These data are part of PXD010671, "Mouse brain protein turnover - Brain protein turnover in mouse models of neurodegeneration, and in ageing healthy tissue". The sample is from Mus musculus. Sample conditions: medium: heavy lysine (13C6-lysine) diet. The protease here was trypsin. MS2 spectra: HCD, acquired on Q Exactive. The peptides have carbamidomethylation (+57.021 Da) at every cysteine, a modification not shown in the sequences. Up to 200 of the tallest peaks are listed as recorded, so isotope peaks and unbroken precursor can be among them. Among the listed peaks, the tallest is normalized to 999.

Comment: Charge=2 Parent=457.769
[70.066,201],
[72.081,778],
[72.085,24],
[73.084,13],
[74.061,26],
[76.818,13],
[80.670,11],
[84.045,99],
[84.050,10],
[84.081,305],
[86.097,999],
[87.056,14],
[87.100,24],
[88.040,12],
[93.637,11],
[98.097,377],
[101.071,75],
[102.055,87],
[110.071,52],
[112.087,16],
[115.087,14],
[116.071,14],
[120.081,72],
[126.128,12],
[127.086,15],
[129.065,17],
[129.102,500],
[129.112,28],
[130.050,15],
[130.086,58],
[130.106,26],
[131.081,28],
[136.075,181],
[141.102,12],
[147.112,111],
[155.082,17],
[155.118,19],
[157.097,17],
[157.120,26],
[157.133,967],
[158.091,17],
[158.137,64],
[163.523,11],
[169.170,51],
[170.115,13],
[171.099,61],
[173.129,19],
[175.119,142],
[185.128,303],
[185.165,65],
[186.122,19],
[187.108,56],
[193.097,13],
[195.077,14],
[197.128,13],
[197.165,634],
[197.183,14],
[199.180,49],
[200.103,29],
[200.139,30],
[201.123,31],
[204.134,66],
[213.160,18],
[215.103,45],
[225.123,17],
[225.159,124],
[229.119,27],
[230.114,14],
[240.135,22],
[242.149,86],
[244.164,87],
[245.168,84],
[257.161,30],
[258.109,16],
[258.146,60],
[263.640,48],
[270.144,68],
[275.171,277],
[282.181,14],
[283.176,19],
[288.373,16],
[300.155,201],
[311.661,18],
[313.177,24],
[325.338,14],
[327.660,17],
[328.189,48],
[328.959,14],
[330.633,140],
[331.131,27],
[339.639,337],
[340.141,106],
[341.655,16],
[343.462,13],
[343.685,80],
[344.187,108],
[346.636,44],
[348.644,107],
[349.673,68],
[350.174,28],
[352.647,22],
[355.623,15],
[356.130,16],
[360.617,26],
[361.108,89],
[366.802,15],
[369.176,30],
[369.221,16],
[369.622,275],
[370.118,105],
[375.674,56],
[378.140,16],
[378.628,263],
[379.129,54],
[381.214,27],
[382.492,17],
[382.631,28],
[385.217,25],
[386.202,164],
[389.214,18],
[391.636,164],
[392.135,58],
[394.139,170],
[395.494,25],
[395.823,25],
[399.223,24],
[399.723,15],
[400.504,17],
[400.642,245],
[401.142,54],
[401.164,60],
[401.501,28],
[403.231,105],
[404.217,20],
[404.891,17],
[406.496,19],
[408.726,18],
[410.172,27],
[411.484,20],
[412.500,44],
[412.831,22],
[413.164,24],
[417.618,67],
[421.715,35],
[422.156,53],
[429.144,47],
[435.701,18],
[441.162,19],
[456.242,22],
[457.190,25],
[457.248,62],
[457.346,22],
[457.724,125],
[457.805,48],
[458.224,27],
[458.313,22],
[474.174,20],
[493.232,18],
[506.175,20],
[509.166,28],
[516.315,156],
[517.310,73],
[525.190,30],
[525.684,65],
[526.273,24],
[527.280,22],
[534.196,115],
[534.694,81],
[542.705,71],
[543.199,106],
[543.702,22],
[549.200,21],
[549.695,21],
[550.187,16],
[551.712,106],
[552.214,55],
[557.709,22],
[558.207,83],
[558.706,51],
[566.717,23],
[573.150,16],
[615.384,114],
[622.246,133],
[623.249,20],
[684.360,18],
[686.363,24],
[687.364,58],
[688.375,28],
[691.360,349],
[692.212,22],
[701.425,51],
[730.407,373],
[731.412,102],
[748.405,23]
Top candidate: ALDVIQAGK (0.99)
Chemical formula: C40H71N11O13
Monoisotopic mass: 913.5233 Da
Share of listed intensity explained: 41%
Protein match: DnaJ homolog subfamily C member 8 (Dnajc8, Q6NZB0)
Taxon: Mus musculus
Observed mass: 913.523 Da
Explained peaks:
- immonium V, 72.08
- immonium V M+1, 73.08
- immonium Q-NH3, 84.05
- immonium K-NH3, 84.08
- immonium L/I, 86.10
- immonium L/I M+1, 87.10
- immonium D, 88.04
- immonium Q, 101.07
- y1-H2O, 129.10
- y1-NH3, 130.09
- y1, 147.11
- a2, 157.13
- a2 M+1, 158.14
- b2, 185.13
- y2-H2O, 186.12
- y2-NH3, 187.11
- y2, 204.13
- y3-H2O, 257.16
- y3-NH3, 258.15
- y3, 275.17
- b3, 300.16
- int LDV, 328.19
- b4-H2O, 381.21
- y4-H2O, 385.22
- y4-NH3, 386.20
- b4, 399.22
- y4, 403.23
- int DVIQ, 456.24
- y5, 516.32
- y6, 615.38
- y7, 730.41
- y7 M+1, 731.41